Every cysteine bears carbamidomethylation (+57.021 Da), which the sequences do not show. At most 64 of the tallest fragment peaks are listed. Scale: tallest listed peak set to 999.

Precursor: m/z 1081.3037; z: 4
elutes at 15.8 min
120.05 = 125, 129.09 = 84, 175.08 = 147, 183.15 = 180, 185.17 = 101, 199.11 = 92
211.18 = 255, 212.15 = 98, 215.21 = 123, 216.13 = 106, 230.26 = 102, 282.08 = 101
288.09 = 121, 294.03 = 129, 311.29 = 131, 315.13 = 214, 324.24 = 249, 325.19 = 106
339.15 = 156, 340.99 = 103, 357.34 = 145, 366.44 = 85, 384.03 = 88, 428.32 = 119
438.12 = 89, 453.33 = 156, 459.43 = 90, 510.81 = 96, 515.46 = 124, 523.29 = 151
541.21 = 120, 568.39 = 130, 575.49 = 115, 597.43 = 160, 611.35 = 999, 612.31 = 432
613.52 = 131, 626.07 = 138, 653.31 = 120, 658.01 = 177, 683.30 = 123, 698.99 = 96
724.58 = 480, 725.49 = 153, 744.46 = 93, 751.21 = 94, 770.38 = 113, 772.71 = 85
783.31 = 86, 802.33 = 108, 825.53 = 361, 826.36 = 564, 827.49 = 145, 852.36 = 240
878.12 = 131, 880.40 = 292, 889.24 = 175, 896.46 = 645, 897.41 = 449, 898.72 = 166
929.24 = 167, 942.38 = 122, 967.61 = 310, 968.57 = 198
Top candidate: LKDVGGEAFYPLLEDDQSNLPHSNSNNELSAAATLPLIIR (90%)
PTMs: none
Theoretical neutral mass: 4321.1866 Da
Precursor error: -0.2 ppm
Explained intensity: 41%
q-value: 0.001
Precursor neutral mass: 4321.186 Da
Annotation: imm F 120.05, y1 175.08, y2 288.09, b3-H2O 339.15, b9 2+ 459.43, y5 611.35, y5 13C 612.31, y6 724.58, y6 13C 725.49, b8 770.38, y7 825.53, y8 896.46, y8 13C 897.41, y9 967.61, y9 13C 968.57

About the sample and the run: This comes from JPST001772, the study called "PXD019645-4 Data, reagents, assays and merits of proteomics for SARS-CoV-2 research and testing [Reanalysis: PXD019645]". Enzyme used for proteolysis: trypsin. The data come from Orbitrap Fusion Lumos. Expect fragment mass errors of up to 0.5 m/z.